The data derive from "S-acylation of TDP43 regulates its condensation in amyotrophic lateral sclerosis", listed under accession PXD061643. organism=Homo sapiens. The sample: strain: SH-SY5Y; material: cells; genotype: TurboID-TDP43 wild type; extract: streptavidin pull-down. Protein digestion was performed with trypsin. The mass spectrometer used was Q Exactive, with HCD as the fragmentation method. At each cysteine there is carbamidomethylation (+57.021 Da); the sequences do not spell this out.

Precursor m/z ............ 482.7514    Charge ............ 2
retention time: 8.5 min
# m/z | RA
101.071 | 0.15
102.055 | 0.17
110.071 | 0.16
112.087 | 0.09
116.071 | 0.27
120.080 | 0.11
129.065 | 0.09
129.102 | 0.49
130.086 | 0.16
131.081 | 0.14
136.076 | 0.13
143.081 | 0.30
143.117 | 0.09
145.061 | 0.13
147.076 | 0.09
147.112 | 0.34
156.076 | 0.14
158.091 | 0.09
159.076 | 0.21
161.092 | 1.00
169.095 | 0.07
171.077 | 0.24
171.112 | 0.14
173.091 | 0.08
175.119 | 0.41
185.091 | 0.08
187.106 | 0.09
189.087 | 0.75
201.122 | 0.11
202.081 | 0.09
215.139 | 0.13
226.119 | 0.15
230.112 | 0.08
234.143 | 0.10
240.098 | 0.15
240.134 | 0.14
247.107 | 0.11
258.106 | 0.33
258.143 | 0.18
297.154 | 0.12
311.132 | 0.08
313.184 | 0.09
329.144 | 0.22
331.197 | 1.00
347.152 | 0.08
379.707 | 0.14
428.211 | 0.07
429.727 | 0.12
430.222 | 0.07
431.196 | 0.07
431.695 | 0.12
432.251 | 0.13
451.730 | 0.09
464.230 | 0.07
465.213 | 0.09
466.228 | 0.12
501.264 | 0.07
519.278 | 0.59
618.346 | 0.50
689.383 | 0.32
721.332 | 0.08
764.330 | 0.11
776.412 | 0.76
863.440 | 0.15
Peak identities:
147.112: y1
234.143: y2
331.197: y3
432.251: y4
519.278: y5
618.346: y6
689.383: y7
776.412: y8
863.440: y9
189.087: b2
347.152: b4
129.102: y1-H2O
130.086: y1-NH3
313.184: y3-H2O
501.264: y5-H2O
379.707: y8-H2O^2
171.077: b2-H2O
258.106: b3-H2O
329.144: b4-H2O
428.211: b5-H2O
161.092: a2
131.081: int SA-CO
143.117: int AV-CO
159.076: int SA
169.095: int VS-H2O
171.112: int AV
185.091: int PS
187.106: int VS
240.134: int SAV-H2O
258.143: int SAV
Candidates:
1. TSSAVSTPSK - 0.99
PTMs: none | Calculated mass: 963.4873 Da | Precursor error: +1.0 ppm | Bond coverage: 9 of 9 | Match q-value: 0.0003 | Taxon: Homo sapiens | Neutral mass: 963.488 Da | Stretches of unproven order: none